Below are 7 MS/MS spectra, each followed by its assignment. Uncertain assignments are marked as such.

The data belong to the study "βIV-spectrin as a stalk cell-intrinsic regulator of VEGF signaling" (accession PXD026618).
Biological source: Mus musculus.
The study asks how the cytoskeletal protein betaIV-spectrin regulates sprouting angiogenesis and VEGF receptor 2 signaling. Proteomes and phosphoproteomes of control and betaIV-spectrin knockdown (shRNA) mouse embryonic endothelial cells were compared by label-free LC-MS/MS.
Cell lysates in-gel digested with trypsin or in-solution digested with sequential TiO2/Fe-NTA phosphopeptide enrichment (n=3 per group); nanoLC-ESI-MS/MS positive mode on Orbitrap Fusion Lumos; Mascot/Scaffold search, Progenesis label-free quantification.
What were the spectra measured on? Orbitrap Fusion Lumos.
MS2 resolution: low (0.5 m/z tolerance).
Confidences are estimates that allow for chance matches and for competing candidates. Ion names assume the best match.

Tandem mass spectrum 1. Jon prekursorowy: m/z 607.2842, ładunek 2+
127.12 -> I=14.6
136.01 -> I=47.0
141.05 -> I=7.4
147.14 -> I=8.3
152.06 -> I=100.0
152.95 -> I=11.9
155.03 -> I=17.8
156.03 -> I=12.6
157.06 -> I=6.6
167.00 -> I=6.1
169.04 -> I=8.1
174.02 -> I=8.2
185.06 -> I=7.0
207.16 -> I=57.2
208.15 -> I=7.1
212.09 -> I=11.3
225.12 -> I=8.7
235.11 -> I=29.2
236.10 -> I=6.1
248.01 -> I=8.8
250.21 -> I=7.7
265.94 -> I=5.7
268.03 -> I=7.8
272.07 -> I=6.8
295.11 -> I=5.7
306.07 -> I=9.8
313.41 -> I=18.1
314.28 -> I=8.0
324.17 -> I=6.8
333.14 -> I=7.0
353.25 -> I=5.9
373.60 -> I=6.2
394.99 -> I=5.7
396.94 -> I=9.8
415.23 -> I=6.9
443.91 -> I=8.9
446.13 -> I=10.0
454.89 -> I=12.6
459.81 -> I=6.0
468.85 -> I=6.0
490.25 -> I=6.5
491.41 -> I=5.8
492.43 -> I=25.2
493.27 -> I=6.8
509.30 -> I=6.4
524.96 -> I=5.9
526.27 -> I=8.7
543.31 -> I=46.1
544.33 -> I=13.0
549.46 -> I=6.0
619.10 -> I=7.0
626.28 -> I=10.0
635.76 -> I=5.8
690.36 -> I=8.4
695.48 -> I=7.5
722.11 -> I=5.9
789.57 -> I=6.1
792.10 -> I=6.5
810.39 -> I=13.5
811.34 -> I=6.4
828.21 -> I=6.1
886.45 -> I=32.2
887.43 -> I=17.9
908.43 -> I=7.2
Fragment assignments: 207.16 = a2, 235.11 = b2, 306.07 = b3, 333.14 = y3, 446.13 = y4, 454.89 = y8^2, 526.27 = y5-17, 543.31 = y5, 544.33 = y5 13C, 626.28 = y6-98, 810.39 = y8-98, 908.43 = y8
Match: SFAPST(+79.97)PLTGR
Probability: 0.80
Competing matches: SFAPS(+79.97)TPLTGR [0.20]
Too few site-determining ions to place the modification firmly.
From protein: Retinoblastoma-like protein 1 (Rbl1, Q64701); Observed mass: 1212.554 Da

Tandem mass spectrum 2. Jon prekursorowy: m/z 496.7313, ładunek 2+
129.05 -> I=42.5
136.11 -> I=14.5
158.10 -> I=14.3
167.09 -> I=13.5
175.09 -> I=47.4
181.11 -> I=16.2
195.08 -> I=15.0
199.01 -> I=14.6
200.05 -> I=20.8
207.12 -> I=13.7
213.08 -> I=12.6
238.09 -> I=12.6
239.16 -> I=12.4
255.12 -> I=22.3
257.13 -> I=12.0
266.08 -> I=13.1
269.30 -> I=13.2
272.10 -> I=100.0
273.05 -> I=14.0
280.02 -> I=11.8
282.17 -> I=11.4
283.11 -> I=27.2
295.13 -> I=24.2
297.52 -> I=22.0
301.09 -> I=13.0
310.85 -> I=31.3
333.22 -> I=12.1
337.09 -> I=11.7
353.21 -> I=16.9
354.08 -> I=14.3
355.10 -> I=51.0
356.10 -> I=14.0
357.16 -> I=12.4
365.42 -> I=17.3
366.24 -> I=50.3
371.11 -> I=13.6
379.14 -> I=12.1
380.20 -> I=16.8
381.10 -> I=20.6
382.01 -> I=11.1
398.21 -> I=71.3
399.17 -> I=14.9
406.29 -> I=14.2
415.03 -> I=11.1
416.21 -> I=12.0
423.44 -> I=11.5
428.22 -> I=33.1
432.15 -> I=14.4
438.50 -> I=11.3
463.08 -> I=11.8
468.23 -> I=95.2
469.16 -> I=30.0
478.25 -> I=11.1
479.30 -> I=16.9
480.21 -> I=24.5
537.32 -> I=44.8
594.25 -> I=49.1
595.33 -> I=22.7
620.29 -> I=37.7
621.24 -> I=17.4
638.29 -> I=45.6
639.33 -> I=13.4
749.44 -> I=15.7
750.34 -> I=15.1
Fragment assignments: 129.05 = b2, 158.10 = y1-17, 175.09 = y1, 255.12 = y2-17, 257.13 = b3, 272.10 = y2, 353.21 = y3-18, 371.11 = y3, 468.23 = y4, 469.16 = y4 13C, 537.32 = y5-98, 638.29 = y6-98, 639.33 = y6-98 13C
Match: GAQTS(+79.97)PVPR
Probability: 0.95
Competing matches: -
Cleavages seen: 6 of 8; From protein: Zinc finger protein 423 (Znf423, Q80TS5); Observed mass: 991.448 Da

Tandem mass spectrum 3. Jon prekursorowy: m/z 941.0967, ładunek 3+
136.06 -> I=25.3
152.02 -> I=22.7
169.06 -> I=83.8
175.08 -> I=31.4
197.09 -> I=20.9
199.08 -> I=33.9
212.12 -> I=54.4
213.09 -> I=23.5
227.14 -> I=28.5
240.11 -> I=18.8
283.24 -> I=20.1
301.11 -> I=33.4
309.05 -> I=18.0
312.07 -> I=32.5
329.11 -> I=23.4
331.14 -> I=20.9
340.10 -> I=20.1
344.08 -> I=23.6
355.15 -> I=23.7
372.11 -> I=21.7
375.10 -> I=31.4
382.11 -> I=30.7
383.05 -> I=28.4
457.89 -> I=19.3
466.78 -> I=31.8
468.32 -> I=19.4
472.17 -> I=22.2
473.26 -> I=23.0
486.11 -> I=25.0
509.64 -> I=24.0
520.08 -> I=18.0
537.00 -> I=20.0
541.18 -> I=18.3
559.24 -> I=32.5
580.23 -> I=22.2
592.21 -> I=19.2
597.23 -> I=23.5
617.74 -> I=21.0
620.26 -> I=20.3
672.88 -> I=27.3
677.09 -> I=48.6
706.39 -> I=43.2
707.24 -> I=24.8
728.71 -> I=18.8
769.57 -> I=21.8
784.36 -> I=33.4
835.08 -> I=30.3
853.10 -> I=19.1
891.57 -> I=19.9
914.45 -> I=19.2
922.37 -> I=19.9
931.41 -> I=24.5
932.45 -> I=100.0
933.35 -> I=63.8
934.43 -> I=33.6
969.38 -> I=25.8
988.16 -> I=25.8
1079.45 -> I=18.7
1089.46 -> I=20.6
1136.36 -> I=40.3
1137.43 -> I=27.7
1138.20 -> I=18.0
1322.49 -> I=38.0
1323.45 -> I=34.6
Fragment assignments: no ion series assigned
Match: not identified
Observed mass: 2820.268 Da

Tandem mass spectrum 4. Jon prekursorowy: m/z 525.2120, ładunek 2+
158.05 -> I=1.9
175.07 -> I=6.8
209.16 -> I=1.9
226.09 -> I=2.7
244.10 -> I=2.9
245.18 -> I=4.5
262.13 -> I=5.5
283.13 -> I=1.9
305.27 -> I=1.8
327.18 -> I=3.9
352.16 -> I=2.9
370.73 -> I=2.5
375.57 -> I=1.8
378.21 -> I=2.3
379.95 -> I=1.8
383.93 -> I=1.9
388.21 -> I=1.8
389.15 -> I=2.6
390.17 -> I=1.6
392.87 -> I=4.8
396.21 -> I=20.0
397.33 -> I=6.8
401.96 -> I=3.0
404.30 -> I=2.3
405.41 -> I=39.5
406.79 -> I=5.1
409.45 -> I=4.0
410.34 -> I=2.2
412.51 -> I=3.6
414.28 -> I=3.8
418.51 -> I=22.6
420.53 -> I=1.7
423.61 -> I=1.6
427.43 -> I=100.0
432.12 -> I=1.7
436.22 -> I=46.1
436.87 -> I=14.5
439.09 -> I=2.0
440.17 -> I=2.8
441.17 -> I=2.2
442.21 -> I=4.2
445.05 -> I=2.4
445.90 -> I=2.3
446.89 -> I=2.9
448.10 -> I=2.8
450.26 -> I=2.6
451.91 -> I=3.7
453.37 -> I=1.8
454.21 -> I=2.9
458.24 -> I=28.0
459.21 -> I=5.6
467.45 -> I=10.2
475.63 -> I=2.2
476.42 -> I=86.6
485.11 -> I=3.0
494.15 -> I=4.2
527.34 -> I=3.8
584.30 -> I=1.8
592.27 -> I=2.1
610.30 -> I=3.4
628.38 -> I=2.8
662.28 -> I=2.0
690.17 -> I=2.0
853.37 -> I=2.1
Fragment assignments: 175.07 = y1, 226.09 = b2-98, 244.10 = y2-18, 245.18 = y2-17, 262.13 = y2, 327.18 = b3-98, 440.17 = y4-18, 458.24 = y4, 459.21 = y4 13C, 476.42 = parent-98^2, 494.15 = b4-98, 527.34 = y5-98, 592.27 = b4, 628.38 = y6-98, 690.17 = b6-98
Match: S(+79.97)RTS(+79.97)PVSR
Probability: 0.90
Competing matches: -
Cleavages seen: 3 of 7; From protein: Serine/arginine repetitive matrix protein 2 (Srrm2, Q8BTI8); Observed mass: 1048.409 Da

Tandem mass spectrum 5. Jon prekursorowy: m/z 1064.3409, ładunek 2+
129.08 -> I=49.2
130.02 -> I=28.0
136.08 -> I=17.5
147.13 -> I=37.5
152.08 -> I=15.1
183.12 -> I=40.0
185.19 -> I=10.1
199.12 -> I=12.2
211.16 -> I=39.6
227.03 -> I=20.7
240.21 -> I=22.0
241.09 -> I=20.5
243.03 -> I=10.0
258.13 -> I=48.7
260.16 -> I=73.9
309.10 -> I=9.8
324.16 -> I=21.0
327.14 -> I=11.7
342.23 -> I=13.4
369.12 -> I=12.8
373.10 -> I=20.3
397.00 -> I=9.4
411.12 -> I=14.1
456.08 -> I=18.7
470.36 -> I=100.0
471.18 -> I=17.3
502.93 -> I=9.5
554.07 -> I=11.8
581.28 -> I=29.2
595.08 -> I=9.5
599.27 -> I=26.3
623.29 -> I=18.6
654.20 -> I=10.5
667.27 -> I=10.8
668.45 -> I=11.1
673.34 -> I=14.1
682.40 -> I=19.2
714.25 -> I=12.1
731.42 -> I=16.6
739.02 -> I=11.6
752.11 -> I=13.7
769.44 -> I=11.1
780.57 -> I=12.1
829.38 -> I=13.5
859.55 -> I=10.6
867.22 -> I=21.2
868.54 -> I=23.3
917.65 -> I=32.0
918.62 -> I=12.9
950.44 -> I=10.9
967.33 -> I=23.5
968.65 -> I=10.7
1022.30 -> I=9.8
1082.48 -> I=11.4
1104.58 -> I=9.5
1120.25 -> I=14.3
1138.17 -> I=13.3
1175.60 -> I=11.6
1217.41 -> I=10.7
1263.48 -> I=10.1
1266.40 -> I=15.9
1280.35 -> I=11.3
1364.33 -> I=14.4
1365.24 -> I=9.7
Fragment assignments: 129.08 = y1-18, 147.13 = y1, 240.21 = b2-18, 258.13 = b2, 260.16 = y2, 327.14 = b3-98, 470.36 = y4, 471.18 = y4 13C, 554.07 = b4, 599.27 = y5, 623.29 = b5-98, 714.25 = y6, 829.38 = y7, 867.22 = b7-98
Match: KES(+79.97)ES(+79.97)EDS(+79.97)S(+79.97)DDEPLIK
Probability: 0.99
Competing matches: -
Cleavages seen: 8 of 15; From protein: Protein DEK (Dek, Q7TNV0); Observed mass: 2126.667 Da

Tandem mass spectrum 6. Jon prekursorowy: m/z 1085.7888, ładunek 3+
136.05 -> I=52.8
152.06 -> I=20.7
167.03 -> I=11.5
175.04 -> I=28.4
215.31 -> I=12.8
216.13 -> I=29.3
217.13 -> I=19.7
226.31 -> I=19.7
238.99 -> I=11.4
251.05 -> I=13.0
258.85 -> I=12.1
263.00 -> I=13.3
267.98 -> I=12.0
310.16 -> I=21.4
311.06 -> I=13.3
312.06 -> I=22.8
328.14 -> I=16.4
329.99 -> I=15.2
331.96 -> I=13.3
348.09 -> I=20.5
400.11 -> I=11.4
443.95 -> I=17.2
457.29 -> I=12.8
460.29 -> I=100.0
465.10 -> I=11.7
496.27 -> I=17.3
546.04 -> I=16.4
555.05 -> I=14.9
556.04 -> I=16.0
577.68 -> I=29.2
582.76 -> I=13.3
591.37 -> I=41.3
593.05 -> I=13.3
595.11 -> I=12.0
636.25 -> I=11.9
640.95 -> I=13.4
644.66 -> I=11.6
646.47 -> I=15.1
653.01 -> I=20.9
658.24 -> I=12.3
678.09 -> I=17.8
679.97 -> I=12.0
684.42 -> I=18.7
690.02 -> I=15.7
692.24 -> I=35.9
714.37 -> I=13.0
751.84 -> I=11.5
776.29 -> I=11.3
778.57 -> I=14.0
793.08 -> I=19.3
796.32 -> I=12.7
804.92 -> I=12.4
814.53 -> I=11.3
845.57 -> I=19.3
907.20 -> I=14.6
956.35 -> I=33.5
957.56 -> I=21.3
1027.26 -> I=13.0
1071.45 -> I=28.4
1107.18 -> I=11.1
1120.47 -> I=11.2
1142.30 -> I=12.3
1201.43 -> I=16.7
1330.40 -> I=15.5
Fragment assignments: 136.05 = immonium Y, 175.04 = y1, 238.99 = b2, 310.16 = b3, 460.29 = y4, 496.27 = b5, 591.37 = y5, 679.97 = b13-98^2, 692.24 = y6, 956.35 = y8, 1071.45 = y9, 1201.43 = b21^2
Match: THAVSVS(+79.97)ETDDYAEIIDEEDTYTMPSTR
Probability: 0.70
Competing matches: THAVSVSET(+79.97)DDYAEIIDEEDTYTMPSTR [0.15]; THAVSVSETDDY(+79.97)AEIIDEEDTYTMPSTR [0.10]
Too few site-determining ions to place the modification firmly.
From protein: Focal adhesion kinase 1 (Ptk2, P34152); Observed mass: 3254.345 Da

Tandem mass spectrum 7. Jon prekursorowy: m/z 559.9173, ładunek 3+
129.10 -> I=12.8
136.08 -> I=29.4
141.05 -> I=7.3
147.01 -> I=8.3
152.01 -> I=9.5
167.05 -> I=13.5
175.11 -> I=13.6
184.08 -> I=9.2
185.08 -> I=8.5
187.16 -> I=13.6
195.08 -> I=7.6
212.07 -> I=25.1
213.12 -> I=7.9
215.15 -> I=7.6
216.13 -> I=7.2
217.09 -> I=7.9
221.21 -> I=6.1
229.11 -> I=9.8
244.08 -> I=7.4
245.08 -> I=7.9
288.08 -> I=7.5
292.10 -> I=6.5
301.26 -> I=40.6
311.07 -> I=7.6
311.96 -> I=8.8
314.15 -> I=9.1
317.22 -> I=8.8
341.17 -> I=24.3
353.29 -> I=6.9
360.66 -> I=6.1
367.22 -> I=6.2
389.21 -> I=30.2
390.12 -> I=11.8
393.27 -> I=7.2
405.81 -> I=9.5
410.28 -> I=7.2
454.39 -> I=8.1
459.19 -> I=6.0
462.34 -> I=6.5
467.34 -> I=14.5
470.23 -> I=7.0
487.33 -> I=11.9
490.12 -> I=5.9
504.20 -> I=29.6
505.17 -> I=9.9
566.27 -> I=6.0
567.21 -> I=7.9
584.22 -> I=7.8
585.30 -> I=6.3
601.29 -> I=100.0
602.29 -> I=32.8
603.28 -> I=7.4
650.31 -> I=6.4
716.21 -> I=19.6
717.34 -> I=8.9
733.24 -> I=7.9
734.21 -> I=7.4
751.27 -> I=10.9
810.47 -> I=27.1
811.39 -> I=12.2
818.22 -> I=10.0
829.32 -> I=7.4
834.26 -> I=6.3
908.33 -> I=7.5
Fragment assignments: 136.08 = immonium Y, 175.11 = y1, 195.08 = y3^2, 244.08 = b5-98^2, 288.08 = y2, 301.26 = y5^2, 389.21 = y3, 490.12 = b9-98^2, 504.20 = y4, 505.17 = y4 13C, 567.21 = b5-18, 584.22 = y5-17, 601.29 = y5, 602.29 = y5 13C, 650.31 = b6-98, 716.21 = y6, 717.34 = y6 13C, 751.27 = b7-98, 829.32 = y7
Match: SKS(+79.97)DSYTLDPDTLR
Probability: 0.50
Competing matches: SKSDS(+79.97)YTLDPDTLR [0.35]; SKSDSYT(+79.97)LDPDTLR [0.10]; S(+79.97)KSDSYTLDPDTLR [0.05]
Too few site-determining ions to place the modification firmly.
From protein: E3 ubiquitin-protein ligase MYCBP2 (Mycbp2, Q7TPH6); Observed mass: 1676.730 Da